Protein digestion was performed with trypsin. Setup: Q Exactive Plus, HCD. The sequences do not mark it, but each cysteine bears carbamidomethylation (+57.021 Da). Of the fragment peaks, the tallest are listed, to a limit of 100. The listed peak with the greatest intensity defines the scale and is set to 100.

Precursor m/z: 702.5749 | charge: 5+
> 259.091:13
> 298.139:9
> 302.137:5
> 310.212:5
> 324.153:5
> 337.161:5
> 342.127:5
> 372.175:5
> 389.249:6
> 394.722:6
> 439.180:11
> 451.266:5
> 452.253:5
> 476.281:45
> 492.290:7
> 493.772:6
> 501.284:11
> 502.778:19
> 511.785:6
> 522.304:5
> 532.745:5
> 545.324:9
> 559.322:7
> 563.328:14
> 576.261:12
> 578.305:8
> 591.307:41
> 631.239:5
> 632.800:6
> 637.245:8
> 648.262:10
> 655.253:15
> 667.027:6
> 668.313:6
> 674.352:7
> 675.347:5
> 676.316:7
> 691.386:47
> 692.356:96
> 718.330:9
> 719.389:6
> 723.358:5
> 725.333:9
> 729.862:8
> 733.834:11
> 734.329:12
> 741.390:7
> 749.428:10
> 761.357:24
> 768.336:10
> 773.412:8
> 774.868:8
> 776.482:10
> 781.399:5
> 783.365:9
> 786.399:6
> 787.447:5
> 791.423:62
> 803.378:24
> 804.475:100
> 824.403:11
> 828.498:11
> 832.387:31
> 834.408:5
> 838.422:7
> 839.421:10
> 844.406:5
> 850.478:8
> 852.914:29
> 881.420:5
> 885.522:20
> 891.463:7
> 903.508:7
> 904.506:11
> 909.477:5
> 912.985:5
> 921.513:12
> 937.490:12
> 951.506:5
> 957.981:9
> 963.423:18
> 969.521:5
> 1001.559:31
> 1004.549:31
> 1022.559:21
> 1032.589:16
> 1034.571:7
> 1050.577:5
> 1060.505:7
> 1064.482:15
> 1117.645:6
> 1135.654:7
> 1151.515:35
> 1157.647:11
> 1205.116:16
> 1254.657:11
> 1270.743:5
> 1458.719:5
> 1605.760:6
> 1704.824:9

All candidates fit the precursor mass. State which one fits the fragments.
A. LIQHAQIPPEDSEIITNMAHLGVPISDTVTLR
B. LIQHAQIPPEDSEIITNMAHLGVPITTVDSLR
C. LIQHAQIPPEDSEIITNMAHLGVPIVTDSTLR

The peptide is LIQHAQIPPEDSEIITNMAHLGVPIVTDSTLR (C).

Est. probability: 99%
Identified fragments: 310.212: internal VPI | 324.153: internal PPE | 337.161: internal QHA | 342.127: internal PED | 389.249: y_3 | 439.180: internal PPED | 451.266: b_8++ | 476.281: y_4 | 492.290: b_4 | 501.284: y_9++ | 563.328: b_5 | 591.307: y_5 | 655.253: internal PPEDSE | 691.386: b_6 | 692.356: y_6 | 729.862: b_13++ | 773.412: y_7-H2O | 786.399: b_14++ | 787.447: b_7-NH3 | 791.423: y_7 | 804.475: b_7 | 904.506: y_8 | 912.985: y_17++ | 969.521: y_18++ | 1001.559: y_9 | 1157.647: y_11 | 1205.116: b_22++ | 1270.743: y_12 | 1458.719: b_13
Looks chimeric with: EEIFGPVMQILK [z=2] - 259.091: b_2 | 372.175: b_3 | 576.261: b_5 | 828.498: y_7 | 885.522: y_8 | 1032.589: y_9